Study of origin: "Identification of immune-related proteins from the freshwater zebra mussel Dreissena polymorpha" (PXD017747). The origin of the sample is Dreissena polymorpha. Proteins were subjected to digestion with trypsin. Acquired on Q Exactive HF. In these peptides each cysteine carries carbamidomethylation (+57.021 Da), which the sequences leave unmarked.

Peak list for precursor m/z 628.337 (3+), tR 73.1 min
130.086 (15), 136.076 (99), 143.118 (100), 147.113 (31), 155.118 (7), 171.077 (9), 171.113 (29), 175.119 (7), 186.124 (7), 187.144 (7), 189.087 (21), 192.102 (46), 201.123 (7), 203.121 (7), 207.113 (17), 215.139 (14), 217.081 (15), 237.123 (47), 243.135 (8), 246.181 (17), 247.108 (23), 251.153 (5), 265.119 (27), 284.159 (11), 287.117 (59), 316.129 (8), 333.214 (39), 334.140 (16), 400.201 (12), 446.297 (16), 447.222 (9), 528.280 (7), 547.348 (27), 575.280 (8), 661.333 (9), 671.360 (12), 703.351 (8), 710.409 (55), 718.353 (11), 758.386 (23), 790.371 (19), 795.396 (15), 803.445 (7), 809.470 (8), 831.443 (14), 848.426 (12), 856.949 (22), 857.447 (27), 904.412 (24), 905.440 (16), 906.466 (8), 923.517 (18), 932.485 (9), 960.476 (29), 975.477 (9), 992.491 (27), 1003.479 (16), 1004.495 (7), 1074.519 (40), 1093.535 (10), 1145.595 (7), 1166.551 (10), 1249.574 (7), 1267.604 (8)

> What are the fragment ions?
y1-NH3 at 130.086; immonium Y at 136.076; a2 at 143.118; y1 at 147.113; b2 at 171.113; internal IS at 201.123; y4-NH3^2 at 215.139; internal YT-CO at 237.123; internal EL at 243.135; y2 at 246.181; internal YT-H2O at 247.108; internal YT at 265.119; y3 at 333.214; y4 at 446.297; internal RELE at 528.280; y5 at 547.348; y6 at 710.409; b6 at 718.353; a7 at 803.445; y7 at 809.470; b7 at 831.443; y14-NH3^2 at 848.426; y14^2 at 856.949; y14^2 iso1 at 857.447; y15^2 at 906.466; y8 at 923.517; a8 at 932.485; b8 at 960.476; b9 at 1074.519

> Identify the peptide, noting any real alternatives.
AVFDRELENVYTISVK, 0.99

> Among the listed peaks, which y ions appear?
y1, y2, y3, y4, y5, y6, y7, y8, y14 and y15.

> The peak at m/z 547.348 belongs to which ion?
m/z 547.348 is y5: the last 5 residues (TISVK), charge 1+.

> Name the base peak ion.
m/z 143.118 corresponds to a2, i.e. the first 2 residues (AV), charge 1+, minus CO.

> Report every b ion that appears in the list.
b2, b6, b7, b8 and b9.